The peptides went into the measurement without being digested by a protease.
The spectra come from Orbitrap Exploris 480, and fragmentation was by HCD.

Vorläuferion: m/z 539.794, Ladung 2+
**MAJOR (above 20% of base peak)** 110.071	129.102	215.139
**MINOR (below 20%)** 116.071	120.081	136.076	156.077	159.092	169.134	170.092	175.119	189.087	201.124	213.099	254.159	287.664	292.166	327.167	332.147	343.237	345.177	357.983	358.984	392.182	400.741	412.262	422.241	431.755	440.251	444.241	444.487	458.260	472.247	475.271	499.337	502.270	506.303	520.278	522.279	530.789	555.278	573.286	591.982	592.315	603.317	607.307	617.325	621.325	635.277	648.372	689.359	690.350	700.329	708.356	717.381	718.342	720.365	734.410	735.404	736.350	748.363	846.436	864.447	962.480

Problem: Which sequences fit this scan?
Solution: ESKLDYKPV, probability 0.99

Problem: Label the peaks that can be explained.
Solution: 136.076 is imm(Y), 189.087 is a2, 215.139 is y2, 292.166 is YK internal, 327.167 is b3-H2O, 343.237 is y3, 345.177 is b3, 392.182 is LDY internal, 431.755 is y7(2+), 440.251 is b4-H2O, 458.260 is b4, 472.247 is b8-H2O(2+), 475.271 is y8(2+), 506.303 is y4, 520.278 is KLDY internal, 530.789 is prec-H2O(2+), 555.278 is b5-H2O, 573.286 is b5, 603.317 is y5-H2O, 621.325 is y5, 708.356 is a6, 717.381 is y6-NH3, 718.342 is b6-H2O, 734.410 is y6, 736.350 is b6, 846.436 is b7-H2O, 864.447 is b7

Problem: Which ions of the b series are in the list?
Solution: b3, b4, b5, b6 and b7.

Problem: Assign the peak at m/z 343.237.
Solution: m/z 343.237 represents y3, namely the last 3 residues (KPV), charge 1+.

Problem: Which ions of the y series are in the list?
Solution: y2, y3, y4, y5, y6, y7 and y8.